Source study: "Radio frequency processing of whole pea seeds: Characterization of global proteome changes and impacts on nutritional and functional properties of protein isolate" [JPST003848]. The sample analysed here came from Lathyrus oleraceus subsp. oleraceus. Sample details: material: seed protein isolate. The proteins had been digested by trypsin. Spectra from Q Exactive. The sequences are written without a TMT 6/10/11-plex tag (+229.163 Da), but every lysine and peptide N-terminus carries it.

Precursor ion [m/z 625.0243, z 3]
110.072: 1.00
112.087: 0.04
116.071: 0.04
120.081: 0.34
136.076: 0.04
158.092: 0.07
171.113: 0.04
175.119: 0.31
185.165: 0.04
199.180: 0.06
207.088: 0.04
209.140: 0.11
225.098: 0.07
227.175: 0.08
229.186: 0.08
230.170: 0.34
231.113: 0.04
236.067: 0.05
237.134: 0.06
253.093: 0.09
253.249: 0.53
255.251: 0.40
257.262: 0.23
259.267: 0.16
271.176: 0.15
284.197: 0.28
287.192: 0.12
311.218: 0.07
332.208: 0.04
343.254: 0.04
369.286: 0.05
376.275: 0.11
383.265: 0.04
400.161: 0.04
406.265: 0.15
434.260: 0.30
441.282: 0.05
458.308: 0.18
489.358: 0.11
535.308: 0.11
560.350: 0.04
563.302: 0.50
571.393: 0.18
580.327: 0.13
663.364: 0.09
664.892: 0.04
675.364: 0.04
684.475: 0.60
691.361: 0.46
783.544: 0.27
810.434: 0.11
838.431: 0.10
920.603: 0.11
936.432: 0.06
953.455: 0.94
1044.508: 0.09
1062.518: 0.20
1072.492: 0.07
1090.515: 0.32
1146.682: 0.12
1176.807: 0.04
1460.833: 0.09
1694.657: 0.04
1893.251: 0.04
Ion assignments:
  175.12 y1
  458.31 y4
  571.39 y5
  684.48 y6
  783.54 y7
  920.60 y8
  287.19 b1
  434.26 b2
  563.30 b3
  691.36 b4
  838.43 b5
  953.46 b6
  1090.52 b7
  158.09 y1-NH3
  271.18 y2-NH3
  441.28 y4-NH3
  936.43 b6-NH3
  406.27 a2
  535.31 a3
  663.36 a4
  810.43 a5
  1062.52 a7
  171.11 internal-LG
  199.18 internal-LL-CO
  209.14 internal-HV-CO
  225.10 internal-DH-CO
  227.18 internal-LL
  237.13 internal-HV
  253.09 internal-DH
  284.20 internal-LLG
  383.27 internal-VLLG
  400.16 internal-FDH
  110.07 Imm-H
  112.09 Imm-R-NH3
  120.08 Imm-F
  230.17 whole tag
Peptide candidates:
1) GFEQFDHVLLGLLR: confident, 99%
Modified residues: only the fixed ones
Chemical formula: C85[13C]4H138N21[15N]O22
Mass error: +2.7 ppm
Intensity explained: 74%
Bond coverage: 11 of 13
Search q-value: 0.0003
From protein: Transportin-1 (KIW84_066257, A0A9D4WHM3)
Position in protein: 474-487